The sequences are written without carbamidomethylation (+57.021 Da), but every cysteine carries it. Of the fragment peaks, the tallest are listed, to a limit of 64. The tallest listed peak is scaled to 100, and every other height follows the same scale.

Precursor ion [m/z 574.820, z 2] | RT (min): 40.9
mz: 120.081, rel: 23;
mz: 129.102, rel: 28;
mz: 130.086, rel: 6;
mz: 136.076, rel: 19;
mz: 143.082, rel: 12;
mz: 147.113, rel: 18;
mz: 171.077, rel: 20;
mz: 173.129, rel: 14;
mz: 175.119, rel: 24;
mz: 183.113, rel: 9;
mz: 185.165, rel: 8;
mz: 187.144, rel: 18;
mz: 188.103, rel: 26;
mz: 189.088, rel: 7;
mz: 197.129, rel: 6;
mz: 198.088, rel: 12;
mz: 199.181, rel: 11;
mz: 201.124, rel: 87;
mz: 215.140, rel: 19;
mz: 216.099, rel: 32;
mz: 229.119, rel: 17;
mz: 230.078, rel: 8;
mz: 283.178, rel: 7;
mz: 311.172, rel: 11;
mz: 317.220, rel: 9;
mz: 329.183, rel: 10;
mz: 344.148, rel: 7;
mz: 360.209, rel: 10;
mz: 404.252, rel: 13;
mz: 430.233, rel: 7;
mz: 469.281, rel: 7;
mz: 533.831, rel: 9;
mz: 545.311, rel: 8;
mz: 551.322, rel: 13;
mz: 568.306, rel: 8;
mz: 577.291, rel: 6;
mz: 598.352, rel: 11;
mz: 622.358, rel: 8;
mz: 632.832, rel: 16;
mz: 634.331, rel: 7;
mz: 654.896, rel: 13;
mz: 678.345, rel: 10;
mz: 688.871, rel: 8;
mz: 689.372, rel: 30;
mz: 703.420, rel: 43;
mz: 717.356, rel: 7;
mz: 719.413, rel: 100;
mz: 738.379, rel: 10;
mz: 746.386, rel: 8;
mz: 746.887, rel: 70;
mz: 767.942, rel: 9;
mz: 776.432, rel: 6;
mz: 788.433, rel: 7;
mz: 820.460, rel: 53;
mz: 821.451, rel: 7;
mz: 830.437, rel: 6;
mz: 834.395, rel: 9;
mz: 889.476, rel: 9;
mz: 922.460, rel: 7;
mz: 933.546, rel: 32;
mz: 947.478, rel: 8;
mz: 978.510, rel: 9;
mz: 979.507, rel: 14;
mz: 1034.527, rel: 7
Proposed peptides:
1) NTLTPAFSGLK, confident, 99%
Modifications: none
Calculated monoisotopic mass: 1147.6237 Da
Bonds covered: 8 of 10
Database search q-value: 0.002
Residues the ladder does not order: N1-T2, G9-L10
Ion assignments:
imm F: 120.081
y1-H2O: 129.102
y1-NH3: 130.086
y1: 147.113
a2: 188.103
b2-H2O: 198.088
b2: 216.099
b3-H2O: 311.172
y3: 317.220
b3: 329.183
y7 2+: 360.209
y4: 404.252
b4: 430.233
y5: 551.322
y6: 622.358
y7: 719.413
y8: 820.460
y9: 933.546

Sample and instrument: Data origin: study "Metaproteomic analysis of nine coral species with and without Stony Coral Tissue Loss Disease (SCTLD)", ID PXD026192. Conditions of this sample: organism: Pseudodiploria clivosa; material: coral nubbin (tissue with skeleton). Protease for the digest: trypsin. Data were collected on Orbitrap Fusion Lumos.